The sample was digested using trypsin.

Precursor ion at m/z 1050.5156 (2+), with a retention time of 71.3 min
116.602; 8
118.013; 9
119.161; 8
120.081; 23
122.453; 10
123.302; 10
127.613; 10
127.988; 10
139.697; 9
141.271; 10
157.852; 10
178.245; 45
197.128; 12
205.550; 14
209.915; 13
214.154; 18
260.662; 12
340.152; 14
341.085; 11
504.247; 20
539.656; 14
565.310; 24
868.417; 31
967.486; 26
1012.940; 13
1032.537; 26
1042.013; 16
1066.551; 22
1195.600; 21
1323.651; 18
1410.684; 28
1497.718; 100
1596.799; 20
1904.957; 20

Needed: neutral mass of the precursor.
2099.017 Da, the result of (m/z minus 1.00728) times 2.

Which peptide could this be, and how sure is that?
QIDFVSSQEVVSTDFVGSR
ID confidence: near certain, 99%

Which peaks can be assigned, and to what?
  120.081 imm(F)
  214.154 a2
  340.152 b3-17
  504.247 b4
  565.310 y5
  868.417 y8
  967.486 y9
  1042.013 parent-17^2
  1066.551 y10
  1195.600 y11
  1323.651 y12
  1410.684 y13
  1497.718 y14
  1596.799 y15

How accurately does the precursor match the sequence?
We calculate m/z 1050.5158, so the error is -0.2 ppm.

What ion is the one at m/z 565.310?
The peak at m/z 565.310 belongs to y5, i.e. the last 5 residues (FVGSR), charge 1+.